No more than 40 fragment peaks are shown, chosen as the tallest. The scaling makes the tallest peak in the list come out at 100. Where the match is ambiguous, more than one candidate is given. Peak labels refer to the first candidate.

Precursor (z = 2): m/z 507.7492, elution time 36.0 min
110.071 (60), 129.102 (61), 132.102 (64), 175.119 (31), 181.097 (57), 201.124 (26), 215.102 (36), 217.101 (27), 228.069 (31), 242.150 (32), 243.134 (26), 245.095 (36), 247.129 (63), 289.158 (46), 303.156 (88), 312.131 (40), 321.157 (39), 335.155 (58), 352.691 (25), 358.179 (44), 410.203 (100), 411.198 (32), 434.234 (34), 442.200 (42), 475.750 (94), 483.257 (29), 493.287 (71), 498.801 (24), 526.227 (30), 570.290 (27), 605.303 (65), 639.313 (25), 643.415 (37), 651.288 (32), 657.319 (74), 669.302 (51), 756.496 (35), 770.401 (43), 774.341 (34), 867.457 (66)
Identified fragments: y1 = 132.10 | y2 = 247.13 | y4 = 483.26 | y5 = 570.29 | y6 = 657.32 | y7 = 770.40 | y8 = 867.46 | y8++ = 434.23 | b2 = 245.10 | b3 = 358.18 | b6 = 669.30 | b6++ = 335.16 | b8++ = 442.20 | y6-H2O = 639.31 | b2-CH4SO = 181.10 | b6-CH4SO = 605.30 | b6-H2O = 651.29 | a2 = 217.10 | precursor-CH4SO++ = 475.75 | int. IS = 201.12 | int. VD = 215.10 | int. SSH = 312.13 | int. SSHV = 411.20 | imm H = 110.07
Candidate: M(ox)PISSHVDL
Match confidence: 0.99
Backbone bonds with an ion: 8 of 8 | Neutral mass: 1013.484 Da

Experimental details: Origin (species): Homo sapiens. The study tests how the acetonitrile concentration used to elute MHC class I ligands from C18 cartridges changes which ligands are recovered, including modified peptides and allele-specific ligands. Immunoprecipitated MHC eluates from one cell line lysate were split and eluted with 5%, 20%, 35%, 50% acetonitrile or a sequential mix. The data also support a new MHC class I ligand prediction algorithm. Recorded for this sample: strain: LP-1; material: cell line MHC class I immunopeptides; extract: 35% acetonitrile C18 elution. Data were acquired on peptides that had not been treated with a protease. Spectra from Q Exactive, fragmentation method HCD.